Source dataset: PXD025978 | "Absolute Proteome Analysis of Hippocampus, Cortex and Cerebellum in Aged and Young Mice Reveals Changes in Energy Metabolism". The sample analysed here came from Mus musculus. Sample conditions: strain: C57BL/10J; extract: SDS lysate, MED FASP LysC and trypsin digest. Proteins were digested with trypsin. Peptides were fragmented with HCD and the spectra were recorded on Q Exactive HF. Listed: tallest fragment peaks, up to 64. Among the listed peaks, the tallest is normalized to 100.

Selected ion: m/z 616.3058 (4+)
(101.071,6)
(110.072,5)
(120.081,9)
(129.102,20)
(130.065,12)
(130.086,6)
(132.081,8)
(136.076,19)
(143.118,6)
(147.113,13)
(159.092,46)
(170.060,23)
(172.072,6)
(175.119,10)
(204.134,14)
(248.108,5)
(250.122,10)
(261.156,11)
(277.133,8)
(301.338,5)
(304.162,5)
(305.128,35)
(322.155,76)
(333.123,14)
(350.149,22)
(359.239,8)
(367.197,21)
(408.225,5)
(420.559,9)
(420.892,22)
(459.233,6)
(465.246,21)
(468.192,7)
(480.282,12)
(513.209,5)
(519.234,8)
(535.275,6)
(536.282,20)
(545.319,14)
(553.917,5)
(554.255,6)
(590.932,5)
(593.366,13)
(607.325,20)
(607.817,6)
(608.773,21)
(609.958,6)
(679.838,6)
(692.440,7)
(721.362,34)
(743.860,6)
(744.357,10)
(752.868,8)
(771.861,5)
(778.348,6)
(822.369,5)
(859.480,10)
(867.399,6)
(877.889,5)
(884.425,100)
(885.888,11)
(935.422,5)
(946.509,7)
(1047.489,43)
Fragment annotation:
immonium Q	101.071
immonium H	110.072
immonium F	120.081
y1-H2O	129.102
y1-NH3	130.086
immonium Y	136.076
a2	143.118
y1	147.113
y2	204.134
b5++	277.133
y3	367.197
y4	480.282
b13+++	519.234
b15+++	590.932
y5	593.366
y6	692.440
b13++	778.348
b15++	885.888
b16++	935.422
Peptide candidates:
  VANHMDGFQRHFDSQVIIYGK, good
Monoisotopic mass: 2461.1961 Da
Share of listed intensity explained: 21%
Cleavages seen: 8 of 20
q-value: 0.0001
Protein match: Phosphatidylinositol-3-phosphatase SAC1 (Sacm1l, Q9EP69)
Position in protein: 281-301
Species: Mus musculus
Precursor neutral mass: 2461.194 Da
Residues whose order the peaks leave open: V1-M5, D6-D13, S14-Q15
Probable co-eluting peptide: WYYNAAGFNK, 2+, precursor 617.29. Ions: y2 261.156, b2 350.149, y3 408.225, y4 465.246, y5 536.282, y7 721.362, y8 884.425, y9 1047.489